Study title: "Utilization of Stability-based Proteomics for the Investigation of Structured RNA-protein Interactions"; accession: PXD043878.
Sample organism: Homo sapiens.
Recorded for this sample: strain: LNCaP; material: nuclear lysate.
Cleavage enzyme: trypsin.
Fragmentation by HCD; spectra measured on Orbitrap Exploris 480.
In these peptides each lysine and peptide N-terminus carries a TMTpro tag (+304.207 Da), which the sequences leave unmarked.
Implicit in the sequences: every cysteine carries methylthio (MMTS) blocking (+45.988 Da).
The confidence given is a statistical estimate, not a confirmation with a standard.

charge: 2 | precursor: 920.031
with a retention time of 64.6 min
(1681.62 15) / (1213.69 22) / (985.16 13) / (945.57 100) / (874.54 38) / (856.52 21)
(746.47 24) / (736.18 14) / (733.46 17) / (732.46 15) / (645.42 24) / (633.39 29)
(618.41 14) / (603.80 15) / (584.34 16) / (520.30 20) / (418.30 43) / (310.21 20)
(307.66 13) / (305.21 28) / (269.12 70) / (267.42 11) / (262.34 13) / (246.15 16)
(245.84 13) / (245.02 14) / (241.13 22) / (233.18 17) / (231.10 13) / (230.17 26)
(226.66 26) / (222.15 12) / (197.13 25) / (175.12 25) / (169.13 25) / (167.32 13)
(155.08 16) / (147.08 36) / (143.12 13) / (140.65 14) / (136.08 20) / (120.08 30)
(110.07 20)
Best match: LGGLTQAPGNPVLAVQ
How sure: 99%
Other possibilities: -
PTMs: only the fixed ones; Formula: C76[13C]7H140N20[15N]2O24; Bonds covered: 8 of 15; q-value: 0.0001; Residues the ladder does not order: G2-L4, P8-N10, P11-A14
Matched peaks: y1 (147.08), y2 (246.15), int(PGN) (269.12), whole tag (305.21), int(PVL) (310.21), b1 (418.30), b4 (645.42), b5 (746.47), b6-H2O (856.52), b6 (874.54), b7 (945.57), b10 (1213.69)